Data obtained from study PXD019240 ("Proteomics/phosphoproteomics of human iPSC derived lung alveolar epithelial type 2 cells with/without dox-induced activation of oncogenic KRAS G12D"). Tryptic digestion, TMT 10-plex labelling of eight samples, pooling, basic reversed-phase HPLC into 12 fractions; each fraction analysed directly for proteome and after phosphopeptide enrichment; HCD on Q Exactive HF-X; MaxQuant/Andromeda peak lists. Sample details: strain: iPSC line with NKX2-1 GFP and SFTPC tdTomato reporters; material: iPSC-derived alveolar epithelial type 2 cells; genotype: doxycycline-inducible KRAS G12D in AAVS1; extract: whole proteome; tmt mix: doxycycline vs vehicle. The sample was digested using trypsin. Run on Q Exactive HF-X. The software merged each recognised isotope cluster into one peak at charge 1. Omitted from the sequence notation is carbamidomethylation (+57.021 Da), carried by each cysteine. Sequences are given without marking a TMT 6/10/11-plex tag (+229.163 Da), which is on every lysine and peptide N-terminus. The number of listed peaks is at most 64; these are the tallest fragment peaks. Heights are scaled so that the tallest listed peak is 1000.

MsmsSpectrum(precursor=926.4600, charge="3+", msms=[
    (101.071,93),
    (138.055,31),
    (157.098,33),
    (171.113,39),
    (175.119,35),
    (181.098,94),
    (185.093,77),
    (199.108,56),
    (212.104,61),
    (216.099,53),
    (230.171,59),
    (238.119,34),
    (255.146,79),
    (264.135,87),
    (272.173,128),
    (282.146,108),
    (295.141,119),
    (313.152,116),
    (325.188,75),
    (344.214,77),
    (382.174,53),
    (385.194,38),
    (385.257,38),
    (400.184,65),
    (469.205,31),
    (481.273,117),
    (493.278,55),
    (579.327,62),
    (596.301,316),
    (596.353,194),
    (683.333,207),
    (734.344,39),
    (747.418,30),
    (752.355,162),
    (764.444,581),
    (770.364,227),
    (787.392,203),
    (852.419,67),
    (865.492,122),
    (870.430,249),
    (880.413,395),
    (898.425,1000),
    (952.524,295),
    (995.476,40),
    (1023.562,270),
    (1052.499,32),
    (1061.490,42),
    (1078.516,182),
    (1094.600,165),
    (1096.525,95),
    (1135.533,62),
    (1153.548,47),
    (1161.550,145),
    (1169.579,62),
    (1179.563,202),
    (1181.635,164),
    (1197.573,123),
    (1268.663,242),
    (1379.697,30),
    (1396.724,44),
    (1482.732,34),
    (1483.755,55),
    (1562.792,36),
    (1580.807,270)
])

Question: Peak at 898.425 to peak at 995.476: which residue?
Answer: Gap: 97.051 | Match: proline (P) | Residue mass: 97.053

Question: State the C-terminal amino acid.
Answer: Arginine (R).

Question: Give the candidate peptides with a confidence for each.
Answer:
1. NHDSSQPTTPSQSSAASTPAPNLPR, 99%

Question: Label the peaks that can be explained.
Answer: 101.07: Imm-Q, 157.10: PS-CO internal, 171.11: PT-CO internal, 175.12: y1, 181.10: PT-H2O internal, 185.09: PS internal, 199.11: PT internal, 212.10: PN internal, 216.10: SQ internal, 230.17: tag ion, 255.15: y2-NH3, 272.17: y2, 295.14: SQP-H2O internal, 313.15: SQP internal, 325.19: PNL internal, 344.21: b1, 385.26: y3, 400.18: SSQP internal, 481.27: b2, 493.28: PAPNL internal, 579.33: y5-NH3, 596.30: b3, 596.35: y5, 683.33: b4, 747.42: y7-NH3, 752.36: b5-H2O, 764.44: y7, 770.36: b5, 865.49: y8, 870.43: a6, 880.41: b6-H2O, 898.43: b6, 952.52: y9, 995.48: b7, 1023.56: y10, 1078.52: b8-H2O, 1094.60: y11, 1096.53: b8, 1169.58: a9, 1179.56: b9-H2O, 1181.64: y12, 1197.57: b9, 1268.66: y13, 1379.70: y14-NH3, 1396.72: y14, 1483.76: y15, 1562.79: y16-H2O, 1580.81: y16

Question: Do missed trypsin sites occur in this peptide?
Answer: Count: 0.